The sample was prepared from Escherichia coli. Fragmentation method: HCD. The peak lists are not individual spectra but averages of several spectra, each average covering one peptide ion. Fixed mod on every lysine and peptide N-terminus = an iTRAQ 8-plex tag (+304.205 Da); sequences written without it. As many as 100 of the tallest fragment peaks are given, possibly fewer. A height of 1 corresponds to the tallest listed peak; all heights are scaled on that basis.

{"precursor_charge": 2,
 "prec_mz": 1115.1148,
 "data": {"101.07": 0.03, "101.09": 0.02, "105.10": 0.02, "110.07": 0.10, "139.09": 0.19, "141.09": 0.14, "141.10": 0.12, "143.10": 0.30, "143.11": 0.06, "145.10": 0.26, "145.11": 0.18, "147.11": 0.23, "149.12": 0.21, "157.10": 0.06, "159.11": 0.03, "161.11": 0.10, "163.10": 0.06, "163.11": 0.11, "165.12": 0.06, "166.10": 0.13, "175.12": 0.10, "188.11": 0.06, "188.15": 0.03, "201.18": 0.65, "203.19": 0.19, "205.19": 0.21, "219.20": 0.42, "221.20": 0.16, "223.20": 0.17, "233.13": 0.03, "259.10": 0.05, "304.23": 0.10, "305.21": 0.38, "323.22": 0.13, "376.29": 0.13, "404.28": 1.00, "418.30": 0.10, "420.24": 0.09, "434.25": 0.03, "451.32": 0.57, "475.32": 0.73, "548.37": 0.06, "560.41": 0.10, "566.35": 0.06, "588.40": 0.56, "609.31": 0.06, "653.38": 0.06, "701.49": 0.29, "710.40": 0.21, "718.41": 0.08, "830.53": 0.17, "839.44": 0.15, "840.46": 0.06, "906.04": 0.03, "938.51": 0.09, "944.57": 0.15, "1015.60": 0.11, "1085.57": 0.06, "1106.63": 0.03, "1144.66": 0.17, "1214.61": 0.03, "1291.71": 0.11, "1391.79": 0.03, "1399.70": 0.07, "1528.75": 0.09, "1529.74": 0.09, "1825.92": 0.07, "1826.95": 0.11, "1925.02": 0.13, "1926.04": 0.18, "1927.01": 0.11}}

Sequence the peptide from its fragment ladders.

The precursor at m/z 1115.1148 with charge 2+ has a neutral mass of 2228.215 Da.

y series read C-terminus first; origin at water plus a proton (19.018):
y1 451.32: +432.30 = K(+304.21)
y2 566.35: +115.03 = D
y3 653.38: +87.03 = S
y4 710.40: +57.02 = G
y5 839.44: +129.04 = E
y6 938.51: +99.07 = V
y7 1085.57: +147.06 = F
y8 1214.61: +129.04 = E
y10 1399.70: +185.09 = possibly A + N, or G + Q
y11 1528.75: +129.05 = E
Final y -> MH+: 700.47 = a gap (residues unknown)

b ladder from the N-terminus, baseline proton = 1.007:
b1 404.28: +403.27 = V with the terminal +304.21
b2 475.32: +71.04 = A
b3 588.40: +113.08 = L/I
b4 701.49: +113.09 = L/I
b5 830.53: +129.04 = E
b6 944.57: +114.04 = N
b7 1015.60: +71.03 = A
b8 1144.66: +129.06 = E
b9 1291.71: +147.05 = F

The spectrum is assigned to VALIENAEFVEGSDK, calculated mass 2228.215 Da. Note that the steps do not separate L from I.

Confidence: confident
Identified fragments: 305.21 whole tag | 376.29 a(1) | 404.28 b(1) | 451.32 y(1) | 475.32 b(2) | 560.41 a(3) | 566.35 y(2) | 588.40 b(3) | 653.38 y(3) | 701.49 b(4) | 710.40 y(4) | 830.53 b(5) | 839.44 y(5) | 938.51 y(6) | 944.57 b(6) | 1015.60 b(7) | 1085.57 y(7) | 1144.66 b(8) | 1214.61 y(8) | 1291.71 b(9) | 1399.70 y(10) | 1528.75 y(11) | 1529.74 y(11) iso1